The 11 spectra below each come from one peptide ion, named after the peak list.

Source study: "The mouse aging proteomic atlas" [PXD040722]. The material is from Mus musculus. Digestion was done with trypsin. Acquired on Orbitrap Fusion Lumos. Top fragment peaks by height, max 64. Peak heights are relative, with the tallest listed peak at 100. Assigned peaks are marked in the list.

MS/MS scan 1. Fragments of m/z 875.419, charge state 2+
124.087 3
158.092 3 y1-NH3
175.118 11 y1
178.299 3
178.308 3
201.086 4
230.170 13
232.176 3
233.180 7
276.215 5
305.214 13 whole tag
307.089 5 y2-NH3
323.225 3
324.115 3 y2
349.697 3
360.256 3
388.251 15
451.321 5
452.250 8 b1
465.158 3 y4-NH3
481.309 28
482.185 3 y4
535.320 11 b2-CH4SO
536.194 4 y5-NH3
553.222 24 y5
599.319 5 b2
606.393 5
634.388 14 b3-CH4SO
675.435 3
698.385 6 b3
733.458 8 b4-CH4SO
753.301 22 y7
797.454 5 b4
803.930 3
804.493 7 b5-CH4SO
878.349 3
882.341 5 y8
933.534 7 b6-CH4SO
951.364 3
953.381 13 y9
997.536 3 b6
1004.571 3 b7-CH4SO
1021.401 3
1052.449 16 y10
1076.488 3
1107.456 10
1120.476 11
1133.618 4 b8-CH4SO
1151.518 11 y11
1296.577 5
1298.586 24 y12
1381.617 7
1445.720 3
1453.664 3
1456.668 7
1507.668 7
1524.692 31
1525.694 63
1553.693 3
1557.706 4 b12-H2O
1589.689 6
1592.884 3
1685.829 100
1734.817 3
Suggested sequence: [+304.2071]-M[+15.9949]FVVAEAEAGTC[+45.9877]R (0.90)
Protein match: Sarcoplasmic/endoplasmic reticulum calcium ATPase 3 (Atp2a3, Q64518) | Protein's organism: Mus musculus

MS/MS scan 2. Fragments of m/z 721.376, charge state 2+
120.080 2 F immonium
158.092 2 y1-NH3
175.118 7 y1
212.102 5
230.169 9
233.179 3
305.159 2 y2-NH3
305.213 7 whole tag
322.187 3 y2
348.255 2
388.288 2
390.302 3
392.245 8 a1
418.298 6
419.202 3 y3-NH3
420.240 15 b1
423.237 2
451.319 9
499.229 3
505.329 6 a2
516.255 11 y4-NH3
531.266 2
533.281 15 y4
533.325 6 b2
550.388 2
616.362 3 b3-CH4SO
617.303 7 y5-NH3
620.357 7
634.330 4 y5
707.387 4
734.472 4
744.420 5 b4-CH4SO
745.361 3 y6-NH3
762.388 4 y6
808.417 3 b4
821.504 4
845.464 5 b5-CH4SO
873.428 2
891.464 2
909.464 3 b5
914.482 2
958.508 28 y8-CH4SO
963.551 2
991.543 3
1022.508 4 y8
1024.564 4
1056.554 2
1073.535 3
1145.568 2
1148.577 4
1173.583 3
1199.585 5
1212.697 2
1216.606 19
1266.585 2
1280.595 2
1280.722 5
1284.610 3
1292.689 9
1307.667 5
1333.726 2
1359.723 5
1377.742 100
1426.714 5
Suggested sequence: [TMTpro]-DLM[Oxidation]QTPNFR (0.99)
Modified residues: a TMTpro tag on the N-terminus and oxidation on M3 | Explained intensity: 38% | Protein match: Glycerol-3-phosphate dehydrogenase [NAD(+)], cytoplasmic (Gpd1, P13707) | Protein's organism: Mus musculus

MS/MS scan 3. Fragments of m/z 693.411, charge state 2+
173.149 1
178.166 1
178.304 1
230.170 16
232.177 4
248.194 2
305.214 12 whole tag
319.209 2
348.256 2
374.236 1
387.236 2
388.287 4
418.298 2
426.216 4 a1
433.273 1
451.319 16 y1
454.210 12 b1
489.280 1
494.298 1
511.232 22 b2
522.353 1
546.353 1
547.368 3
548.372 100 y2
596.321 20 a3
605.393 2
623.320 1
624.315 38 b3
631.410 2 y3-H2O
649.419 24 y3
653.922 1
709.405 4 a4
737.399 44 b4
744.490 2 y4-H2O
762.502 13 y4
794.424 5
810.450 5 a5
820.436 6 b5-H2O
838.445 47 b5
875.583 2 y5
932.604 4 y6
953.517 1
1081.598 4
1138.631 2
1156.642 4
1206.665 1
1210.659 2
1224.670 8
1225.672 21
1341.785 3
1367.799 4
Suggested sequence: [+304.2071]-C[+45.9877]GILTPK[+304.2071] (0.90)
Protein match: Plasma membrane calcium-transporting ATPase 4 (Atp2b4, Q6Q477) | Protein's organism: Mus musculus

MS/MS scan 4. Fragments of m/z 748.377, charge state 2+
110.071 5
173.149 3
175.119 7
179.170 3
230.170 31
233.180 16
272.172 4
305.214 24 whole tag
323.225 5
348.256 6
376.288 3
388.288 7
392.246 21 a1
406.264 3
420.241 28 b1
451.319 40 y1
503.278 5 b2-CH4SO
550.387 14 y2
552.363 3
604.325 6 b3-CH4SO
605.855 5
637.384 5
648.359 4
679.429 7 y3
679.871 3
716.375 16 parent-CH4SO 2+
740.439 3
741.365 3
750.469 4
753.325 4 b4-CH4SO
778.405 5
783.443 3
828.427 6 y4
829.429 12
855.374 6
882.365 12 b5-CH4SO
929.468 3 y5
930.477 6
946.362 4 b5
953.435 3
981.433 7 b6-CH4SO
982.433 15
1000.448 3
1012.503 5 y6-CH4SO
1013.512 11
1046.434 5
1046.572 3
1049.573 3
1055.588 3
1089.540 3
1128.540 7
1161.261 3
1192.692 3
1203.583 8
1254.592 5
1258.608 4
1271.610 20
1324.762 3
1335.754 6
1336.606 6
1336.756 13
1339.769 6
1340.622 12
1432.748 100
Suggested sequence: [+304.2071]-DM[+15.9949]TC[+45.9877]EVK[+304.2071] (0.90)
Protein match: Regenerating islet-derived protein 3-beta (Reg3b, P35230) | Protein's organism: Mus musculus

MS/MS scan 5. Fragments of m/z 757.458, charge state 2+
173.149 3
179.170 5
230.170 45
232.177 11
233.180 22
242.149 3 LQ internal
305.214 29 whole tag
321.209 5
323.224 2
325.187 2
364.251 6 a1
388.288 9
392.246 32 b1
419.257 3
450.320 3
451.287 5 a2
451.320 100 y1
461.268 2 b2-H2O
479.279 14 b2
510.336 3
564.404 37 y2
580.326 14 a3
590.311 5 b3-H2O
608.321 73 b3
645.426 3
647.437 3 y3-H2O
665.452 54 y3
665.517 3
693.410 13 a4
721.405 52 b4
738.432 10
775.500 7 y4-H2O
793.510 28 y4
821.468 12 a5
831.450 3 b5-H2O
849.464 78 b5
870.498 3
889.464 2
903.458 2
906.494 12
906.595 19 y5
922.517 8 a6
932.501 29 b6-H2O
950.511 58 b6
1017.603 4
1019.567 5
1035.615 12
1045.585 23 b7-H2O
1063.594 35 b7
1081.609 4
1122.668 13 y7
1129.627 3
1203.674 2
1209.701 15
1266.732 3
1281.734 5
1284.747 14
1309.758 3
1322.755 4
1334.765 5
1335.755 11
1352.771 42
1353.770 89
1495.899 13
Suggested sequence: [TMTpro]-SSELQTIK[TMTpro] (0.99)
Modified residues: a TMTpro tag on the N-terminus and a TMTpro tag on K8 | Explained intensity: 66% | Protein match: RNA-binding protein Raly (Raly, Q64012) | Protein's organism: Mus musculus

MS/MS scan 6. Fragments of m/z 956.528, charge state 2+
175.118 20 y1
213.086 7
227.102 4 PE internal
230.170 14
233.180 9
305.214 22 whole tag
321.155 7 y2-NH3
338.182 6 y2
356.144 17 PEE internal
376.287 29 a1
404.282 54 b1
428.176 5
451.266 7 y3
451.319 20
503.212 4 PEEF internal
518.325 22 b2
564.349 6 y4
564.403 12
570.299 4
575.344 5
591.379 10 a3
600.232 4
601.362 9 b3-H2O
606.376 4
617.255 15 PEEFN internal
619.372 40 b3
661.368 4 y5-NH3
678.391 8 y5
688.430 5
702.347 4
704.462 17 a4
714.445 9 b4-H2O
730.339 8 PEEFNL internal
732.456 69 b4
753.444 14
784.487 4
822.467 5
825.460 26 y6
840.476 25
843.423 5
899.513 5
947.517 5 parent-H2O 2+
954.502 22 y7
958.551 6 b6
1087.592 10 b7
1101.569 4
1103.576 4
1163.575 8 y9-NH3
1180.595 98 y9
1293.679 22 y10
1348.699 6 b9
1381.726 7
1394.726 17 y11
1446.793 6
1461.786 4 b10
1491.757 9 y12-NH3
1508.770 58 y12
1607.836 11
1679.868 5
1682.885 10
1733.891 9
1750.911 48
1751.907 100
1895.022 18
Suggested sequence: [TMTpro]-VNTLPEEFNLLYR (0.99)
Modified residues: a TMTpro tag on the N-terminus | Explained intensity: 64% | Protein match: Popeye domain-containing protein 2 (Popdc2, Q9ES82) | Protein's organism: Mus musculus

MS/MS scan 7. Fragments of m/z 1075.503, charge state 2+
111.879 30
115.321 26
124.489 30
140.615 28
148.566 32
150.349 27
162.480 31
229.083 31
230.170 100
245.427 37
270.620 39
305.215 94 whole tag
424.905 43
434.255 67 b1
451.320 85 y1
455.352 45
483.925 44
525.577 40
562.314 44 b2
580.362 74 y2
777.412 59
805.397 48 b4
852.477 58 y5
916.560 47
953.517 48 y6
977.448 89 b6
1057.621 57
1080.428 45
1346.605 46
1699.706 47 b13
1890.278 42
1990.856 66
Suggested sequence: [+304.2071]-EQNEGDC[+45.9877]ATSANEK[+304.2071] (0.90)
Protein match: Large ribosomal subunit protein uL10m (Mrpl10, Q3TBW2) | Protein's organism: Mus musculus

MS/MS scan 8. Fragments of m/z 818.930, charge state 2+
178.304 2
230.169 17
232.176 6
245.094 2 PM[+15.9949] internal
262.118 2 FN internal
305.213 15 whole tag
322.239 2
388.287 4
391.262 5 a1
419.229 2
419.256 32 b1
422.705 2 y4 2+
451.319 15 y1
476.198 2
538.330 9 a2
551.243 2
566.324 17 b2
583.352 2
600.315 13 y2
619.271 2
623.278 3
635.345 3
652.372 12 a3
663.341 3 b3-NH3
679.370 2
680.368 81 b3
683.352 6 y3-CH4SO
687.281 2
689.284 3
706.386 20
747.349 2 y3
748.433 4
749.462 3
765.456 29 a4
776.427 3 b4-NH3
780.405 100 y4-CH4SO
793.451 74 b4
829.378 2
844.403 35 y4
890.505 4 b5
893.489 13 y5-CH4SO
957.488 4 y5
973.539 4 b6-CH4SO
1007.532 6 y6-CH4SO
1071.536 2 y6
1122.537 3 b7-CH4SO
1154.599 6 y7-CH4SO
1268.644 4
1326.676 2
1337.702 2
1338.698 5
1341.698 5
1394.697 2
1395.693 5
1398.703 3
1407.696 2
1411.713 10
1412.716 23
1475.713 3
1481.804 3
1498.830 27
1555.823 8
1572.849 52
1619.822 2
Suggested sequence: [+304.2071]-NFNLPM[+15.9949]C[+45.9877]K[+304.2071] (0.90)
Protein match: Succinyl-CoA:3-ketoacid coenzyme A transferase 1, mitochondrial (Oxct1, Q9D0K2) | Protein's organism: Mus musculus

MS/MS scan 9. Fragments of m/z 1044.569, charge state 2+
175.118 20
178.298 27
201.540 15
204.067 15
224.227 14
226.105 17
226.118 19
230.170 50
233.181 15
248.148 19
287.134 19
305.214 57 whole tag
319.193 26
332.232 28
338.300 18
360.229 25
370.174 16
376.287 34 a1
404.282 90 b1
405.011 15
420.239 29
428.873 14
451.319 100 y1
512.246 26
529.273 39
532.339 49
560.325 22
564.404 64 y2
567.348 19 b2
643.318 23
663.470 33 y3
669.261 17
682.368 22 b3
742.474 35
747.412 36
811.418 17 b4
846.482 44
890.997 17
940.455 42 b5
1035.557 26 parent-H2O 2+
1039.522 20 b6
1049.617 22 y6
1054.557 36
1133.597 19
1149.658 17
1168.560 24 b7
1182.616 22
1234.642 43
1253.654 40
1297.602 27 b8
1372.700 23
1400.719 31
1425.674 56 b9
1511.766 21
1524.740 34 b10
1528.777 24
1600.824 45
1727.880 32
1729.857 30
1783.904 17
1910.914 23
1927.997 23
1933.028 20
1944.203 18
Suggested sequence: [TMTpro]-VYDEEVEEQVLK[TMTpro] (0.99)
Modified residues: a TMTpro tag on the N-terminus and a TMTpro tag on K12 | Explained intensity: 37% | Protein match: WASH complex subunit 2 (Washc2, Q6PGL7) | Protein's organism: Mus musculus

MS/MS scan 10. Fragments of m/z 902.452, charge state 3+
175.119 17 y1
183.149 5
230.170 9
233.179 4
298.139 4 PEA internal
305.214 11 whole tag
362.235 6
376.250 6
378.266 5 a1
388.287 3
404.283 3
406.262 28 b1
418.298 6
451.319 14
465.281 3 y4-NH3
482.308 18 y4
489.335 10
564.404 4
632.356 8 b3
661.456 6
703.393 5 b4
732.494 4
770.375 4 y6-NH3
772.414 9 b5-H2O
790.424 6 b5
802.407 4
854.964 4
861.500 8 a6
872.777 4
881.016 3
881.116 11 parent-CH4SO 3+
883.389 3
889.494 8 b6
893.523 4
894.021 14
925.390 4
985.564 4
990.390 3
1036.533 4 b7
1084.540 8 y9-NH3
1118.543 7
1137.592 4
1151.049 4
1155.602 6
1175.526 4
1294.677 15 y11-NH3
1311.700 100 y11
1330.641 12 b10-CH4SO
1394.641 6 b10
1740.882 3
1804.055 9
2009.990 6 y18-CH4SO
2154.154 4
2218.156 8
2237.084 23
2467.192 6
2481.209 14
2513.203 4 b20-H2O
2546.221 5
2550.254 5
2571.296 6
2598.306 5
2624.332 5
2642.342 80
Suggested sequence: [+304.2071]-TPEASVM[+15.9949]NEDPISNLC[+45.9877]RPPLR (0.90)
Protein match: Torsin-1A-interacting protein 1 (Tor1aip1, Q921T2) | Protein's organism: Mus musculus

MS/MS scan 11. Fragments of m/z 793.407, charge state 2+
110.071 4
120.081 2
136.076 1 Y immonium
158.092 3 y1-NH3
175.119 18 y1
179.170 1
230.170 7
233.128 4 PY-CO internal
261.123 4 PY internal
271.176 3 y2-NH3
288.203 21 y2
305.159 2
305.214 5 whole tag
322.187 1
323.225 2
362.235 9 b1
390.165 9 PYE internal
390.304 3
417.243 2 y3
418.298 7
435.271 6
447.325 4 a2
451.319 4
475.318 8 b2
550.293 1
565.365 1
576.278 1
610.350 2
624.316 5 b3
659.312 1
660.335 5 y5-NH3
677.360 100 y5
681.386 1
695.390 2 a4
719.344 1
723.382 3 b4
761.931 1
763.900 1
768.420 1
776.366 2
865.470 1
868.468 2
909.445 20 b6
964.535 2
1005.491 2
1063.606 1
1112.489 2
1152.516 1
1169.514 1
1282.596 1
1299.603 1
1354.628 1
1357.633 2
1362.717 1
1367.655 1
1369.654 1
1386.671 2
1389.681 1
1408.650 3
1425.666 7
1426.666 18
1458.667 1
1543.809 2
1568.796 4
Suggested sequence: [+304.2071]-GIC[+45.9877]VADPYEIR (0.90)
Protein match: Complement C3 (C3, P01027) | Protein's organism: Mus musculus